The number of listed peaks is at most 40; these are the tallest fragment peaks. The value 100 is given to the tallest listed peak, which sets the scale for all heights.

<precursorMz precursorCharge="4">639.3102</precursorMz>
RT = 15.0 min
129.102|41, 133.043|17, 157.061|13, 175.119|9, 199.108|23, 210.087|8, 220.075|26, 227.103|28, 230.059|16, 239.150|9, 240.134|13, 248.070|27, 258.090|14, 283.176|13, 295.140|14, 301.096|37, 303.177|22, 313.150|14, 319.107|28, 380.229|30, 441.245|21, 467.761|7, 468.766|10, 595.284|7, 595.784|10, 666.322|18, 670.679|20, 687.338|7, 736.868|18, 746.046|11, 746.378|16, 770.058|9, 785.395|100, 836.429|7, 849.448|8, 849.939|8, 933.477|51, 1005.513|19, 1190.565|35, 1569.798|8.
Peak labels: y_1 (175.119), y_2 (303.177), y_4 (595.284), y_5 (666.322), y_7 (836.429), y_8 (933.477), y_10 (1190.565), y_10 2+ (595.784), y_13 2+ (736.868), y_14 2+ (785.395), y_15 2+ (849.448), y_18 2+ (1005.513), y_18 3+ (670.679), y_20 3+ (746.046), b_2 (248.070), b_3 (319.107), b_2-H2O (230.059), b_3-H2O (301.096), a_1 (133.043), a_2 (220.075), int(PE-CO) (199.108), int(PE) (227.103), int(PC(+57.02)) (258.090), int(PGK) (283.176), int(PSQ-H2O) (295.140), int(PSQ) (313.150), int(KPPG) (380.229), int(PSQK) (441.245), y_20 3+ isotope (746.378)
Proposed sequence: C(+57.02)SAPEPSQKPPGKPC(+57.02)PGLAYEQR, 0.99
PTMs: carbamidomethylation on C1 and carbamidomethylation on C15 | Explained intensity: 83% | Bond coverage: 13 of 22 | Protein match: Properdin (CFP, P27918) | Residues: 224-246 | Precursor neutral mass: 2553.212 Da | Residues the ladder does not order: C1-S2, P4-E5, P6-Q8, P11-K13, P14-C15, G17-L18, Y20-E21

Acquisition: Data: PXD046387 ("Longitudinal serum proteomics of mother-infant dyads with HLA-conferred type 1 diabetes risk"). Taxon: Homo sapiens. Sample details: material: cord blood serum; clinical group: HLA-conferred type 1 diabetes risk; time: birth. The protein sample was treated with trypsin for digestion. For these measurements the instrument was Q Exactive HF and fragmentation was done by HCD.